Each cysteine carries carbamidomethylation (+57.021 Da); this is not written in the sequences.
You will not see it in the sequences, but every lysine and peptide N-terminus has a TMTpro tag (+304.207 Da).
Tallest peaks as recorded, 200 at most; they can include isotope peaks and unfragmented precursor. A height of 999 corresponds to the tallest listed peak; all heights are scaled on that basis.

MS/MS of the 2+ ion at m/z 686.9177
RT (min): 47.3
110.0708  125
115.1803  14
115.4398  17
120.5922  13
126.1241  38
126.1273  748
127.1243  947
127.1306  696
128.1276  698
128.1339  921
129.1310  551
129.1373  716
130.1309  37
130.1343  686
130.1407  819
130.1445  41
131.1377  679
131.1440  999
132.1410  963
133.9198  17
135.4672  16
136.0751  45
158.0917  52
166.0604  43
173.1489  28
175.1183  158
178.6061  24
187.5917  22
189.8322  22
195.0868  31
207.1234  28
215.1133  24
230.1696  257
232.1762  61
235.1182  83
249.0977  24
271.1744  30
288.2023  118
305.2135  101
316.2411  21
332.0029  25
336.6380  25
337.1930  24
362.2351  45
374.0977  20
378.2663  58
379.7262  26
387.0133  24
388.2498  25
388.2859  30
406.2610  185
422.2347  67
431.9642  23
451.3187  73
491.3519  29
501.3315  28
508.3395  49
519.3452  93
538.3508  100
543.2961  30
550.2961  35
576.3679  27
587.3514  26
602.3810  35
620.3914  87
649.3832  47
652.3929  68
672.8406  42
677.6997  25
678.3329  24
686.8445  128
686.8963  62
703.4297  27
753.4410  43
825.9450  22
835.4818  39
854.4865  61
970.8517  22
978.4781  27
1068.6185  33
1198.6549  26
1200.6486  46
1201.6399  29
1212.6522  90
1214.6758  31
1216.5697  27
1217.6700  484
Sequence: TLTTNSK
Posterior probability: 99%
Elemental formula: C47[13C]14H107N11[15N]4O19 | Monoisotopic mass: 1371.8219 Da | Error: -0.7 ppm | Intensity explained: 78% | Bond coverage: 6 of 6 | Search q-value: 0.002 | Precursor neutral mass: 1371.821 Da | Order not fixed by the main ion series: none
Ions assigned:
126.1241: tag reporter
126.1273: tag reporter
127.1243: tag reporter
127.1306: tag reporter
128.1276: tag reporter
128.1339: tag reporter
129.1310: tag reporter
129.1373: tag reporter
130.1309: tag reporter
130.1343: tag reporter
130.1407: tag reporter
130.1445: tag reporter
131.1377: tag reporter
131.1440: tag reporter
132.1410: tag reporter
305.2135: intact tag
378.2663: a1
406.2610: b1
451.3187: y1
491.3519: a2
501.3315: b2-H2O
519.3452: b2
538.3508: y2
602.3810: b3-H2O
620.3914: b3
652.3929: y3
703.4297: b4-H2O
753.4410: y4
835.4818: b5
854.4865: y5

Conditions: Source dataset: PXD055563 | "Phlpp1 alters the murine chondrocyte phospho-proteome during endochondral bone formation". The sample was taken from Mus musculus. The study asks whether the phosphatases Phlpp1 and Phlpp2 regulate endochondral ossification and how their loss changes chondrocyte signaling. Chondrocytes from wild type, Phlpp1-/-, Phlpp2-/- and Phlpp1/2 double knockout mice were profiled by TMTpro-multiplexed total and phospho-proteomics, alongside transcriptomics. Conditions of this sample: material: chondrocytes; extract: total protein (unenriched); fraction: 12. Protease: trypsin. Instrument of acquisition: Orbitrap Fusion Lumos.